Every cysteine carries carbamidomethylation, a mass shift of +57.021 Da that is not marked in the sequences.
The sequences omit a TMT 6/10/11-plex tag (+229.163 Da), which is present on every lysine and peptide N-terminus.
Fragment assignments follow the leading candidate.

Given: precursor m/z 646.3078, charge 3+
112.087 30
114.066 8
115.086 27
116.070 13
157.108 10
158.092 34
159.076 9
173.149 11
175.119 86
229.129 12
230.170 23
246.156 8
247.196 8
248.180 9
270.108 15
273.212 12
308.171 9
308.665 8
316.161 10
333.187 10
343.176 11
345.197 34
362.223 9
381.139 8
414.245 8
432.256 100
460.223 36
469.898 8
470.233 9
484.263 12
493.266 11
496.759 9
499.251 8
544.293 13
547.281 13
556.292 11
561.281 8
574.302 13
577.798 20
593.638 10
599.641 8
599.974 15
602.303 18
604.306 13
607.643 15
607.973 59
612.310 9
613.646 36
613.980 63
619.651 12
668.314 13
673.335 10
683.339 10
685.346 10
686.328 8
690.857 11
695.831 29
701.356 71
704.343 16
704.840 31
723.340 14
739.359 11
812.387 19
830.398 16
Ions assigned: imm(R-NH3) (112.087), y1-H2O (157.108), y1-NH3 (158.092), internal SA (159.076), y1 (175.119), y2-NH3 (229.129), cleaved tag (230.170), y2 (246.156), internal PGD (270.108), b3(2+) (308.665), y3-NH3 (316.161), y3 (333.187), b4-H3PO4(2+) (343.176), b1 (345.197), y4-H2O (414.245), y4 (432.256), b2 (460.223), y5 (547.281), y11(2+) (577.798), y6 (604.306), y12-H3PO4(2+) (612.310), prec-H3PO4(3+) (613.646), prec-H3PO4(3+) iso1 (613.980), y7-H2O (683.339), b4-H3PO4 (685.346), y7 (701.356), b11-H3PO4(2+) (704.343), y8-H2O (812.387), y8 (830.398)
Best hit: DDRS(ph)PAREPGDVSAR - confident
Chemical formula: C72[13C]4H127N25[15N]O31P; Calculated mass: 1935.9003 Da; Intensity explained: 61%; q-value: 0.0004; Precursor neutral mass: 1935.902 Da; Stretches of unproven order: P5-R7

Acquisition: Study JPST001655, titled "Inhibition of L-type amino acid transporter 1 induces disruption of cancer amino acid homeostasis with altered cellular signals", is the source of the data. Origin (species): Homo sapiens. Conditions of this sample: material: biliary tract cancer cells; strain: KKU-100; time: 15 min; extract: Fe(III)-IMAC phosphopeptide enrichment. Digestion was done with trypsin. The instrument in this experiment was Q Exactive.